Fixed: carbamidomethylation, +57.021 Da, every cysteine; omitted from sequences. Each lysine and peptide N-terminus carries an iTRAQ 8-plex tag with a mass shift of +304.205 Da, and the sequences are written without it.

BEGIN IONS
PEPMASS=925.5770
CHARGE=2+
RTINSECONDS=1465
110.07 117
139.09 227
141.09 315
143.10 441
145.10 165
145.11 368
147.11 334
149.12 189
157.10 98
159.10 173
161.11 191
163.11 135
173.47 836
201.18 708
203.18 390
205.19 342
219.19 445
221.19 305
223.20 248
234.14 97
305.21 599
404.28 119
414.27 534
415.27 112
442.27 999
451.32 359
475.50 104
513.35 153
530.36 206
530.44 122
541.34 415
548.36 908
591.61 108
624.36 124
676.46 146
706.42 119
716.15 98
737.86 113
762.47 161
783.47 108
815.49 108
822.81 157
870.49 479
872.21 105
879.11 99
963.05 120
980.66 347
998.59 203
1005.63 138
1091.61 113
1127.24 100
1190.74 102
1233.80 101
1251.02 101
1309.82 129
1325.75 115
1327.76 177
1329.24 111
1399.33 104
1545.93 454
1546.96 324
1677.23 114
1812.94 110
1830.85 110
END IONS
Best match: HVTLDKPK
Chance of being right: 95%
PTMs: only the fixed ones
Molecular formula: C63[13C]21H144N21[15N]3O21
Calculated mass: 1849.1553 Da
Bonds covered: 5 of 7
Stretches of unproven order: T3-D5
Peaks accounted for:
110.07 immonium H
305.21 intact tag
414.27 a1
442.27 b1
451.32 y1
513.35 a2
530.36 y2-18
541.34 b2
548.36 y2
870.49 b5
980.66 y3
1309.82 y6

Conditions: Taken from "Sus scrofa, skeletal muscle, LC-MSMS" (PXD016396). The sample originates from Sus scrofa domesticus. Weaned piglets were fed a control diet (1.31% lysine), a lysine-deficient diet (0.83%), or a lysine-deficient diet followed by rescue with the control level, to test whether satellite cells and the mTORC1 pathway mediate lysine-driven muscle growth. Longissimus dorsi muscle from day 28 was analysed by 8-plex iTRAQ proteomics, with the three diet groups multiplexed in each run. The sample: run type: fraction series; strain: Duroc x Landrace x Large White crossbred; material: longissimus dorsi skeletal muscle; multiplexed diets: control (1.31% lysine), lysine deficiency (0.83% lysine), lysine rescue, pooled reference; fraction: 14. Digest: trypsin. Spectra were acquired by HCD fragmentation; the instrument was Orbitrap Fusion.